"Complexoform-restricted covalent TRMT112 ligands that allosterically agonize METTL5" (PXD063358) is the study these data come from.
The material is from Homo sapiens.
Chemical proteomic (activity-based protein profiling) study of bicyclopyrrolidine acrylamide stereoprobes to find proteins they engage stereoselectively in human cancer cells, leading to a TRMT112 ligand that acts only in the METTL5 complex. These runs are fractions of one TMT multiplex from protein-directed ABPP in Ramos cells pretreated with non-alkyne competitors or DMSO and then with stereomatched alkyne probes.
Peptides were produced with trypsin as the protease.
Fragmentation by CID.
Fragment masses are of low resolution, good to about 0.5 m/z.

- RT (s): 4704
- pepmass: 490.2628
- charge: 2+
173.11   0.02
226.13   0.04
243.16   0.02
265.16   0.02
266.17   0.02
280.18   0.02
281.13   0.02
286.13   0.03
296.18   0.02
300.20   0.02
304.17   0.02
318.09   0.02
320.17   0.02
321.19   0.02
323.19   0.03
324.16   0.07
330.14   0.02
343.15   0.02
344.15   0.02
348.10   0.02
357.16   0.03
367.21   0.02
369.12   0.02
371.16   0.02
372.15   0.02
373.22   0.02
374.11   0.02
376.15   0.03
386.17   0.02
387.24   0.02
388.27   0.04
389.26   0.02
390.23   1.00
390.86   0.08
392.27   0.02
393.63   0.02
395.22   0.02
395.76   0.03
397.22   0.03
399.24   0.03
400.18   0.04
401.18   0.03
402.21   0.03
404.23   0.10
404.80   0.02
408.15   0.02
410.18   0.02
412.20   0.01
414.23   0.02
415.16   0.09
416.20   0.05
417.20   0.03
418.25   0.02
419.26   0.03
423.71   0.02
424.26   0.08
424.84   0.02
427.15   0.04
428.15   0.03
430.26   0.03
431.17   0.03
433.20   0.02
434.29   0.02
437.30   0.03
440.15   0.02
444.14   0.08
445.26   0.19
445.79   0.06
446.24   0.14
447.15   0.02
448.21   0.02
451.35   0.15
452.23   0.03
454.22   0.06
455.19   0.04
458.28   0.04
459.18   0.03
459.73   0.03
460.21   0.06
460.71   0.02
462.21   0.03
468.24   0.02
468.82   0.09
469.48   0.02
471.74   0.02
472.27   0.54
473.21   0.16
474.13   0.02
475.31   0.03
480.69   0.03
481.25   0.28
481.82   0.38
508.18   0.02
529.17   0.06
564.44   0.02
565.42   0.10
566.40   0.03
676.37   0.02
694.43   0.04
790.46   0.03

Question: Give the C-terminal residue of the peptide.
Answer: Lysine, written K.

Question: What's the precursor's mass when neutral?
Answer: Subtract 1.00728 from the m/z and multiply the result by 2: 978.511 Da.

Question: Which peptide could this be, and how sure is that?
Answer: [Acetyl]-M[Oxidation]GAPGGK[TMTpro]
ID confidence: 95%

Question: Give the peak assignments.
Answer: y1 at 451.35, y3 at 565.42, y6 at 790.46, b4 at 415.16, b5 at 472.27, b6 at 529.17, b4-H2O at 397.22, b5-H2O at 454.22, precursor-H2O²⁺ at 481.25, y1 M+1 at 452.23, b5 M+1 at 473.21, y3 M+1 at 566.40